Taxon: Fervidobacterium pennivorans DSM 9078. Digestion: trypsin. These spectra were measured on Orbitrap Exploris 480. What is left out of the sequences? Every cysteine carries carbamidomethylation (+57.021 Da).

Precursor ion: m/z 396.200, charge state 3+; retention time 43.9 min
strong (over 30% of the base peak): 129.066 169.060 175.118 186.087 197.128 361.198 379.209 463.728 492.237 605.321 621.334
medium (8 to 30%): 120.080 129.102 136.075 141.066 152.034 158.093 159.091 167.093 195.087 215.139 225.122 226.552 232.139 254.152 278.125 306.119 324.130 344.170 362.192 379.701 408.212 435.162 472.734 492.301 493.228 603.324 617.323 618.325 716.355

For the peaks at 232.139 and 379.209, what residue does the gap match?
Measured gap 147.070 versus residue mass 147.068: a match to phenylalanine (F).

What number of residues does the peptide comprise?
A total of 10 residues.

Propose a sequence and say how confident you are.
ELEGHELFGR [secure]

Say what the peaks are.
y5 621.334, y1 175.118, y3-H2O 361.198, y8-H2O²⁺ 463.728, y3 379.209, y6²⁺ 379.701, y7²⁺ 408.212, y2 232.139, a2 215.139, internal EGH 324.130, immonium F 120.080, internal EGH-H2O 306.119, y1-NH3 158.093, b2-H2O 225.122, y8²⁺ 472.734, y5-H2O 603.324